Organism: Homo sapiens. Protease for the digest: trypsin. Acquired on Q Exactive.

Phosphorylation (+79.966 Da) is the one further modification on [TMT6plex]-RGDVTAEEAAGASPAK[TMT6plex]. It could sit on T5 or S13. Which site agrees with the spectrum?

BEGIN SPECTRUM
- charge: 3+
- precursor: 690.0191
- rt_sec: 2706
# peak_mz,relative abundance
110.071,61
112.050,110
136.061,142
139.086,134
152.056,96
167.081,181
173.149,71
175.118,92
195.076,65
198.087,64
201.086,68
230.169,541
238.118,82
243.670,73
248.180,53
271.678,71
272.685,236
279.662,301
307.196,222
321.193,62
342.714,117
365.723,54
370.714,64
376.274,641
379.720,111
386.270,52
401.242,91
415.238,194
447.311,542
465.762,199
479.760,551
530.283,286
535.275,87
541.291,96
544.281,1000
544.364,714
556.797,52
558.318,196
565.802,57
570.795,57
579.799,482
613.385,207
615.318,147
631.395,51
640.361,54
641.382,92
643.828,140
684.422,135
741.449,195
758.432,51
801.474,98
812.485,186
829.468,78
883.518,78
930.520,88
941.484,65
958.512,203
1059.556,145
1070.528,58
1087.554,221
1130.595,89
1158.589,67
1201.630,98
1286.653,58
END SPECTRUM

The site of modification is S13; the peptide is [TMT6plex]-RGDVTAEEAAGAS[Phospho]PAK[TMT6plex]. S13 fits b7++ at 479.760, b8++ at 544.281 and b9++ at 579.799; the alternative, T5, fails to.

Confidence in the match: confident, 99%
Peak assignments: int. AE = 201.086, whole tag = 230.169, y3++ = 272.685, b3++ = 279.662, y4-H3PO4++ = 307.196, y5-H3PO4++ = 342.714, b5-H2O++ = 370.714, y1+ = 376.274, b5++ = 379.720, b1+ = 386.270, b6++ = 415.238, y2+ = 447.311, b7++ = 479.760, b8-H2O++ = 535.275, b3-NH3+ = 541.291, b8++ = 544.281, y3+ = 544.364, b3+ = 558.318, b9-H2O++ = 570.795, b9++ = 579.799, y4-H3PO4+ = 613.385, b10++ = 615.318, b4-NH3+ = 640.361, b11++ = 643.828, y5-H3PO4+ = 684.422, y6-H3PO4+ = 741.449, b5+ = 758.432, a6+ = 801.474, y7-H3PO4+ = 812.485, b6+ = 829.468, y8-H3PO4+ = 883.518, a7+ = 930.520, b7-NH3+ = 941.484, b7+ = 958.512, a8+ = 1059.556, b8-NH3+ = 1070.528, b8+ = 1087.554, a9+ = 1130.595, b9+ = 1158.589, b11+ = 1286.653